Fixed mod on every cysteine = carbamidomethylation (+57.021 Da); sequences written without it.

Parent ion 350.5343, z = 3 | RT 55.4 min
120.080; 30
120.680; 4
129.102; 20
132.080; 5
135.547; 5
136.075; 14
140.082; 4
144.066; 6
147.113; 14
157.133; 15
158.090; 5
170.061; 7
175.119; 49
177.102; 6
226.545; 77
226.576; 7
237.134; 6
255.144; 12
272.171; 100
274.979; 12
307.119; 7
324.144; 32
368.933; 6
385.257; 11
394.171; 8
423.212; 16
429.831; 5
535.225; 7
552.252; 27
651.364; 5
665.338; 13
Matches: {"WHVEIIPR": 0.99}
Elemental formula: C50H76N14O11 | Precursor mass error: -0.7 ppm | Bond coverage: 6 of 7 | Taxon: Fervidobacterium changbaicum | Termini: one end was not made by the enzyme
Peak labels:
y_1-NH3	158.090
y_1	175.119
int(HV)	237.134
y_2-NH3	255.144
y_2	272.171
b_2	324.144
y_3	385.257
b_3	423.212
b_4	552.252
b_5	665.338

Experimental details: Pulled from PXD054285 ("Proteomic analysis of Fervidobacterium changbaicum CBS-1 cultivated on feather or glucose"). Source organism: Fervidobacterium changbaicum. The sample: strain: CBS-1; genome: CP026721. Proteins were proteolysed with trypsin. Instrument for these spectra: Orbitrap Exploris 480.